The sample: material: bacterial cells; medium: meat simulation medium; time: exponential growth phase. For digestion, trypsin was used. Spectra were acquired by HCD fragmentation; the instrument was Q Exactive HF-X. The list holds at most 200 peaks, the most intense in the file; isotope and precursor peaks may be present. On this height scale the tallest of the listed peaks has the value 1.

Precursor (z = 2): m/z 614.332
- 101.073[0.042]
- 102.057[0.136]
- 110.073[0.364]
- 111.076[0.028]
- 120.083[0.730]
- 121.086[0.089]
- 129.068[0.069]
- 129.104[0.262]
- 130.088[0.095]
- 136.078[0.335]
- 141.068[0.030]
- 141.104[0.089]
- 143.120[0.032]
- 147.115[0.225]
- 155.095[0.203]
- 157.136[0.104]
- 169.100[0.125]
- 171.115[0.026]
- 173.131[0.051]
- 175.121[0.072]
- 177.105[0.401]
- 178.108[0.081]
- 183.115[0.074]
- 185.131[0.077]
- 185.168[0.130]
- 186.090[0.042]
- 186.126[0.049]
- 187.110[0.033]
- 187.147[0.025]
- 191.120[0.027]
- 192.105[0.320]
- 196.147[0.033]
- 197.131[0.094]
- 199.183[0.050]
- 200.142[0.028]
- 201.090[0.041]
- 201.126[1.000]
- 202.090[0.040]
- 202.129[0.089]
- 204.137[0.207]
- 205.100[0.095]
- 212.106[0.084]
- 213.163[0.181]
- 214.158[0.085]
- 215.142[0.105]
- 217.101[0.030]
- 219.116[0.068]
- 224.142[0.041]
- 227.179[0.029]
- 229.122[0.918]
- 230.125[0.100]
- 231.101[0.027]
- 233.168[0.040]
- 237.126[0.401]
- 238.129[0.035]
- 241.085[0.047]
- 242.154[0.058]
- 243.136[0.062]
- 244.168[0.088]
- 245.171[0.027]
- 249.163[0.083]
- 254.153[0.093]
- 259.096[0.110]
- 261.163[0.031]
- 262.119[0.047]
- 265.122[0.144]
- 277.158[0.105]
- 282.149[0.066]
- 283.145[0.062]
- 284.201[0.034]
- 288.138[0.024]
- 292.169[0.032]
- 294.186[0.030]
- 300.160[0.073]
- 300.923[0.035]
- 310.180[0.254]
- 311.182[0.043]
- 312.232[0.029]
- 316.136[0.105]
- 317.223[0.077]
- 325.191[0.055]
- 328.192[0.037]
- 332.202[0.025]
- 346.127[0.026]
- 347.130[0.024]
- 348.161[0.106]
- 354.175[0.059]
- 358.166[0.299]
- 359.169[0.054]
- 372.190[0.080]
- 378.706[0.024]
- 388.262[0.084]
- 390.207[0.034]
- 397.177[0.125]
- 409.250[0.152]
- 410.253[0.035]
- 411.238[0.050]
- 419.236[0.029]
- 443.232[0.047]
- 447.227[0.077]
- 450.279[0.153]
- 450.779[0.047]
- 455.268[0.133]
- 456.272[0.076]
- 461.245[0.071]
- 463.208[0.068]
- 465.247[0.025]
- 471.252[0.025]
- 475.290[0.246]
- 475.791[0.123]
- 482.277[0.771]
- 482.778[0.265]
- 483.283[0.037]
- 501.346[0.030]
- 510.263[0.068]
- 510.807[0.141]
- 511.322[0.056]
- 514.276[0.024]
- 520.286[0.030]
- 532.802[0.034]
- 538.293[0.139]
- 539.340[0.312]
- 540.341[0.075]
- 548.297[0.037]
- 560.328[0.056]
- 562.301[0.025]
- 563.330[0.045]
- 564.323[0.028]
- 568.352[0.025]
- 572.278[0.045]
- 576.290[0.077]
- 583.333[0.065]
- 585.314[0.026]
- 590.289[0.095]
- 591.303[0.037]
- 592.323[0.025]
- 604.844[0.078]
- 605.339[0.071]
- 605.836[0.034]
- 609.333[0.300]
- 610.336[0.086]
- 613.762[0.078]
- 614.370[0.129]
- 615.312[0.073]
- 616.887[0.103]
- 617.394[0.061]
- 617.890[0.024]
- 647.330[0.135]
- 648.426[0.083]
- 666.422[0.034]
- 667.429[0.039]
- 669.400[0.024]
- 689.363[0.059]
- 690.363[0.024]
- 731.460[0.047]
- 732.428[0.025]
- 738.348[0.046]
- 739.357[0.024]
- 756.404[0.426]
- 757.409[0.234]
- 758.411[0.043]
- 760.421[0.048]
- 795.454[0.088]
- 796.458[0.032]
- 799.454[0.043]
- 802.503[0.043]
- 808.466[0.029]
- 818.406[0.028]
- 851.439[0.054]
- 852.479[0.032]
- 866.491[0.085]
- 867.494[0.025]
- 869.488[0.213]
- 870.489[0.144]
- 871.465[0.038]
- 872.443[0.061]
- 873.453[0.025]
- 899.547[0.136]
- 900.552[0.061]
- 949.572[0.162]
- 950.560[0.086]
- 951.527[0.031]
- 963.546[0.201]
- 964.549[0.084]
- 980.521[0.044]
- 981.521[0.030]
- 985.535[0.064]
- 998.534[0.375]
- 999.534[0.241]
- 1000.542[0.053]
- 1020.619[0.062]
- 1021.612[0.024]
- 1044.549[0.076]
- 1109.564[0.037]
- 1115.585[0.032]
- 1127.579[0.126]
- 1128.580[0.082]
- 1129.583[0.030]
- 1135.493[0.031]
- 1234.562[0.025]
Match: YTPAM[+15.9949]FIAIGK, 0.90
PTMs: oxidation on M5
Calculated monoisotopic mass: 1226.6369 Da
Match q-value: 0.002
Species: Brochothrix thermosphacta
Measured neutral mass: 1226.649 Da
Peak assignments: 120.083 immonium F; 121.086 immonium F isotope; 129.104 y(1)-H2O; 130.088 y(1)-NH3; 136.078 immonium Y; 147.115 y(1); 186.126 y(2)-H2O; 187.110 y(2)-NH3; 204.137 y(2); 237.126 a(2); 238.129 a(2) isotope; 242.154 internal AIG; 265.122 b(2); 316.136 internal PAM[+15.9949]; 317.223 y(3); 332.202 internal FIA; 388.262 y(4); 450.279 y(9)-CH4SO++; 450.779 y(9)-CH4SO++ isotope; 463.208 internal PAM[+15.9949]F; 482.277 y(9)++; 482.778 y(9)++ isotope; 483.283 y(9)++ 2nd isotope; 501.346 y(5); 532.802 y(10)++; 576.290 internal PAM[+15.9949]FI; 647.330 internal PAM[+15.9949]FIA; 731.460 y(7)-CH4SO; 795.454 y(7); 796.458 y(7) isotope; 866.491 y(8); 867.494 y(8) isotope; 899.547 y(9)-CH4SO; 900.552 y(9)-CH4SO isotope; 963.546 y(9); 964.549 y(9) isotope
Looks chimeric with: VEELFAEVYK, charge 2, m/z 613.82; its peaks: 229.122 b(2); 310.180 y(2); 358.166 b(3); 409.250 y(3); 471.252 b(4); 538.293 y(4); 609.333 y(5); 689.363 b(6); 756.404 y(6); 818.406 b(7); 869.488 y(7); 998.534 y(8); 1127.579 y(9)